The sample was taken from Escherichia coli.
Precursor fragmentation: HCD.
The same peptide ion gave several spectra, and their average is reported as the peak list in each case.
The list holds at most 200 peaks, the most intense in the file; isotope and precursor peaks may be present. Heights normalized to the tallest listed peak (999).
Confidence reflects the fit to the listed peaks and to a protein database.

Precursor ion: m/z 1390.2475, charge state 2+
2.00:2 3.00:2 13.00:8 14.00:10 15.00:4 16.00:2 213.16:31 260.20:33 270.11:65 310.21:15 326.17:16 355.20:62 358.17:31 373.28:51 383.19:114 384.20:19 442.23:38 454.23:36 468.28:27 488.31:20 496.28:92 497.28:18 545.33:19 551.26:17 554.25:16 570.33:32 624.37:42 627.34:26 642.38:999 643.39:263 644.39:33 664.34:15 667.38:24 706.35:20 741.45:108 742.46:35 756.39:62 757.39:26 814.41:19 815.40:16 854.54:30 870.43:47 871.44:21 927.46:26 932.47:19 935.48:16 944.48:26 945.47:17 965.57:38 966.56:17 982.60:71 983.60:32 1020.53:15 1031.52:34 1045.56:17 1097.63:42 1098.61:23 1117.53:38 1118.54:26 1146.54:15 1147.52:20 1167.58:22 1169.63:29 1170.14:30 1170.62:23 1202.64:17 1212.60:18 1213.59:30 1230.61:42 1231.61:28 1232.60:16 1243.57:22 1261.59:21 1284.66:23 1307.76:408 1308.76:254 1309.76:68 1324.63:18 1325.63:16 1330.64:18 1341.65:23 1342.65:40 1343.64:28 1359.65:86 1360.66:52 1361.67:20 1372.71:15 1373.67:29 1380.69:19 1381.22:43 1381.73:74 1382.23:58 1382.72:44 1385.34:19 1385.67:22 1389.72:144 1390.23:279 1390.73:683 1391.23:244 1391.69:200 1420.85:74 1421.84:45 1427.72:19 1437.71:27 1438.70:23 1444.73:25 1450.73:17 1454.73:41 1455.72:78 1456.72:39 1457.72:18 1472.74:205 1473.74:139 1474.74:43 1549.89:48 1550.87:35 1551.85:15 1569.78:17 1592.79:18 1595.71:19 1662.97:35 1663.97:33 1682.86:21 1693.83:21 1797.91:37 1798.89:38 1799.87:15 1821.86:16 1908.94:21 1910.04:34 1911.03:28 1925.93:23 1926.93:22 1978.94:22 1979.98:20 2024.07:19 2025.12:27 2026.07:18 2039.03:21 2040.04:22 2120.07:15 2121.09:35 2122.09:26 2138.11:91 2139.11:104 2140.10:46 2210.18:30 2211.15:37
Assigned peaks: 213.16 -> b2, 260.20 -> y2, 270.11 -> PGD internal, 310.21 -> LVP internal, 326.17 -> PID internal, 358.17 -> NDK internal, 373.28 -> y3, 383.19 -> PGDI internal, 384.20 -> PGDI internal M+1, 442.23 -> b4, 454.23 -> PIDQ internal, 488.31 -> y4, 496.28 -> PGDII internal, 497.28 -> PGDII internal M+1, 545.33 -> y5, 570.33 -> b5, 624.37 -> y6-H2O, 627.34 -> b6, 642.38 -> y6, 643.39 -> y6 M+1, 644.39 -> y6 M+2, 741.45 -> y7, 742.46 -> y7 M+1, 756.39 -> b7, 757.39 -> b7 M+1, 854.54 -> y8, 870.43 -> b8, 871.44 -> b8 M+1, 927.46 -> b9, 965.57 -> y9-NH3, 982.60 -> y9, 983.60 -> y9 M+1, 1097.63 -> y10, 1117.53 -> b10, 1118.54 -> b10 M+1, 1169.63 -> y21(2+), 1170.14 -> y21(2+) M+1, 1170.62 -> y21(2+) M+2, 1212.60 -> b11-H2O, 1213.59 -> b11-NH3, 1230.61 -> b11, 1231.61 -> b11 M+1, 1232.60 -> b11 M+2, 1307.76 -> y12, 1308.76 -> y12 M+1, 1309.76 -> y12 M+2, 1341.65 -> b12-H2O, 1342.65 -> b12-NH3, 1343.64 -> b12-NH3 M+1, 1359.65 -> b12, 1360.66 -> b12 M+1, 1361.67 -> b12 M+2, 1381.22 -> p-H2O(2+), 1381.73 -> p-H2O(2+) M+1, 1382.23 -> p-H2O(2+) M+2, 1382.72 -> p-H2O(2+) M+3, 1390.23 -> p(2+), 1390.73 -> p(2+) M+1, 1391.23 -> p(2+) M+2, 1420.85 -> y13, 1421.84 -> y13 M+1, 1444.73 -> a13, 1454.73 -> b13-H2O, 1455.72 -> b13-NH3, 1456.72 -> b13-NH3 M+1, 1457.72 -> b13-NH3 M+2, 1472.74 -> b13, 1473.74 -> b13 M+1, 1474.74 -> b13 M+2, 1549.89 -> y14, 1550.87 -> y14 M+1, 1569.78 -> b14, 1662.97 -> y15, 1663.97 -> y15 M+1, 1682.86 -> b15, 1797.91 -> b16, 1798.89 -> b16 M+1, 1799.87 -> b16 M+2, 1908.94 -> b17-NH3, 1910.04 -> y17, 1911.03 -> y17 M+1, 2039.03 -> b18, 2040.04 -> b18 M+1, 2121.09 -> b19-NH3, 2122.09 -> b19-NH3 M+1, 2138.11 -> b19, 2139.11 -> b19 M+1, 2140.10 -> b19 M+2, 2210.18 -> y20, 2211.15 -> y20 M+1
Best candidate: VINDKGENGW[+3.9949]LEIPIDQLVPGDIIK (0.99)
Elemental formula: C125H203N31O40
Calculated mass: 2778.4804 Da
Bond coverage: 21 of 24
Protein: Magnesium-transporting ATPase, P-type 1 (mgtA, P0ABB8)
Order not shown by the fragments: V1-I2, N3-D4, I24-K25